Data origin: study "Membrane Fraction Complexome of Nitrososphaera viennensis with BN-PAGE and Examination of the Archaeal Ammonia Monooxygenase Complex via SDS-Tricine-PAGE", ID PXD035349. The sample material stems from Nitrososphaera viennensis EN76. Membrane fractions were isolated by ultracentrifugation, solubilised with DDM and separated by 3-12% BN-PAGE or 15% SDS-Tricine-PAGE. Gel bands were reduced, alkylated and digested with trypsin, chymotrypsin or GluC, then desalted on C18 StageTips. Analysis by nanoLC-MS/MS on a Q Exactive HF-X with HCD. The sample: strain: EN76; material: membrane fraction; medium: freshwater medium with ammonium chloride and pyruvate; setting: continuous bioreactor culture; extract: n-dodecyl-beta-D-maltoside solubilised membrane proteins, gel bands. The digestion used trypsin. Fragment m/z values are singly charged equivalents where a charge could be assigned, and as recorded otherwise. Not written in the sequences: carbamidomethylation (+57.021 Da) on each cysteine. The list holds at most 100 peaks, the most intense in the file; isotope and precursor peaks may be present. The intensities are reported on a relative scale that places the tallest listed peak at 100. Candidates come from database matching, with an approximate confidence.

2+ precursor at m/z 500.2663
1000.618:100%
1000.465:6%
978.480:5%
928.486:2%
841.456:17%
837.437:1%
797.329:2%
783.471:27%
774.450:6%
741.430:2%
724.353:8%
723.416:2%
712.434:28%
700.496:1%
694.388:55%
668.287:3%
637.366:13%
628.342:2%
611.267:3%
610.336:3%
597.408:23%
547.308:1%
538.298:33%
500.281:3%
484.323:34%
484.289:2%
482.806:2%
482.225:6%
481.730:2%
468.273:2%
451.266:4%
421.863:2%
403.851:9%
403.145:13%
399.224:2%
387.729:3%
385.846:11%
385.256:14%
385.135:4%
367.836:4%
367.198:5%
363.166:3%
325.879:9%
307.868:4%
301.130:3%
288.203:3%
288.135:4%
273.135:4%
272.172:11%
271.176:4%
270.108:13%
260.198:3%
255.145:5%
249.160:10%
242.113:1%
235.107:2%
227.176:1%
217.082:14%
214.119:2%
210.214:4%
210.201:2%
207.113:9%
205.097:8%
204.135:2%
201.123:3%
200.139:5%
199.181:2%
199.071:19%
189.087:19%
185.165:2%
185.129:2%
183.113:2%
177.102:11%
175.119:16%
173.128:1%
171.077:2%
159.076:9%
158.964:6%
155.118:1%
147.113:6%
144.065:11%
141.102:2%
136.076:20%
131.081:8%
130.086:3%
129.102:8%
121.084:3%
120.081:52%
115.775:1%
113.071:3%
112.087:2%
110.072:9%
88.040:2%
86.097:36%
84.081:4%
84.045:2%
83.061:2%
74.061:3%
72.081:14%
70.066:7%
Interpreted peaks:
ion	m/z
y1 +R	175.119
y2 +L	288.203
y3 +Y	451.266
y4 +S	538.298
y5 +V	637.366
y6 +G	694.388
y7 +F	841.456
y8 +S	928.486
b2 +AS	159.076
b4 +FG	363.166
y2-NH3	271.176
b3-H2O	288.135
a2	131.081
imm V	72.081
imm L/I	86.097
imm R-NH3	112.087
imm F	120.081
imm Y	136.076
imm F M+1	121.084
Leading candidate: ASFGVSYLR (0.99)
Theoretical neutral mass: 998.5185 Da
Mass error: -0.5 ppm
Matched intensity: 34%
Backbone bonds with an ion: 8 of 8
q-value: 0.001
From protein: Phosphosulfolactate synthase (comA, A0A060HJD6)
Position in protein: 247-255
Measured neutral mass: 998.518 Da